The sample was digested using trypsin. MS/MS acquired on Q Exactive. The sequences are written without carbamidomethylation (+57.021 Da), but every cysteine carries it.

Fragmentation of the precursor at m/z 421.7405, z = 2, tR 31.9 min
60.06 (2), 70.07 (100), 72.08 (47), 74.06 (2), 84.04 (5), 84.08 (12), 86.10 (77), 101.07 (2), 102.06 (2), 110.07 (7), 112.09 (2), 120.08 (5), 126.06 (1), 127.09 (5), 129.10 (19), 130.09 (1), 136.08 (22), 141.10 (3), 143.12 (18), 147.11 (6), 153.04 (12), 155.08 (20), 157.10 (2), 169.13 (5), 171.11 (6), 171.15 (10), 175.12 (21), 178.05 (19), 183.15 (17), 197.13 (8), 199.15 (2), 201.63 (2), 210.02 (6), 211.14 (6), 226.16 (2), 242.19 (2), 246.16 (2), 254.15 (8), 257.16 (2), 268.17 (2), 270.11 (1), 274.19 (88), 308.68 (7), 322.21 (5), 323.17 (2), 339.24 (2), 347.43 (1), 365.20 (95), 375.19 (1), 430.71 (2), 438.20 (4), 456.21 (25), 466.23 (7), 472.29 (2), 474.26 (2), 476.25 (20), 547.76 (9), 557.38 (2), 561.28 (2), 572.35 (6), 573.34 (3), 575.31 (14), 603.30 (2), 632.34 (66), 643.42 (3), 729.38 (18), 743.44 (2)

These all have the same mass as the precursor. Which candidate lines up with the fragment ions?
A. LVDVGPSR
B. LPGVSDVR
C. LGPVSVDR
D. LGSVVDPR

Candidate B. Matches among the b and y ions: 3 for A, 9 for B, 7 for C and 4 for D.

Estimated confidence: almost certain
Assigned peaks: immonium P at 70.07; immonium V at 72.08; immonium L/I at 86.10; immonium R-NH3 at 112.09; internal-PG-CO at 127.09; internal-GV-CO at 129.10; internal-PG at 155.08; internal-GV at 157.10; y1 at 175.12; a2 at 183.15; b2 at 211.14; internal-PGV at 254.15; y2-NH3 at 257.16; b3 at 268.17; y2 at 274.19; y7(2+) at 365.20; internal-PGVSD at 456.21; y4 at 476.25; y5 at 575.31; y6 at 632.34; y7 at 729.38